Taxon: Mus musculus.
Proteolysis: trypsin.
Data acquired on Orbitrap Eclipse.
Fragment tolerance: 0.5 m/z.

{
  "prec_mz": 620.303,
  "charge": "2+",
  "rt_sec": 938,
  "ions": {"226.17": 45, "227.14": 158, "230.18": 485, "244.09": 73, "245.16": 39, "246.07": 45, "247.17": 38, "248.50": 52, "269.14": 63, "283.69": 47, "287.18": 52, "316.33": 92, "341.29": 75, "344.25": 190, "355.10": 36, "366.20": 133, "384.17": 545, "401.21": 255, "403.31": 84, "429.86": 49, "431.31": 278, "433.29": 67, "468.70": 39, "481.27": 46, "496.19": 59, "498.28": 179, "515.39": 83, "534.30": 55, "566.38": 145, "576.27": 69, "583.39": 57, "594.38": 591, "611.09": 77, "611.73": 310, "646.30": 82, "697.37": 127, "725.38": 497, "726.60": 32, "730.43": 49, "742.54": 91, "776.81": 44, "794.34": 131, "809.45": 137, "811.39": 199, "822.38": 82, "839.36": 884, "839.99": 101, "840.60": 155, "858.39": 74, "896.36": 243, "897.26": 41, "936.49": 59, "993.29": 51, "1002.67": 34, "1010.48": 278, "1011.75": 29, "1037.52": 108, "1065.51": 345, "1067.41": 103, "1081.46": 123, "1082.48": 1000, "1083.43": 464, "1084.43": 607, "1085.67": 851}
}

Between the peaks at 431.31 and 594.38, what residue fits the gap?
The gap amounts to 163.07; the matching residue is tyrosine (Y) at residue mass 163.06.

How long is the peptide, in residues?
Residues: 8.

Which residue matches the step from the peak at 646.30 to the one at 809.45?
With a residue mass of 163.06, tyrosine (Y) matches the gap of 163.15.

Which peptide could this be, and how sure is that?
{"(+229.16)-NSYMNPER": "confident"}

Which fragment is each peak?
{"287.18": "y2-NH3", "316.33": "a1", "344.25": "b1", "384.17": "y3-NH3", "401.21": "y3", "403.31": "a2", "431.31": "b2", "498.28": "y4-NH3", "515.39": "y4", "566.38": "a3", "576.27": "b3-H2O", "594.38": "b3", "611.73": "parent-H2O^2", "646.30": "y5", "697.37": "a4", "725.38": "b4", "809.45": "y6", "811.39": "a5", "822.38": "b5-NH3", "839.36": "b5", "896.36": "y7", "897.26": "y7 isotope", "936.49": "b6", "1037.52": "a7", "1065.51": "b7"}

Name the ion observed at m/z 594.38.
m/z: 594.38 | Ion: b3 | Description: the first 3 residues (NSY), charge 1+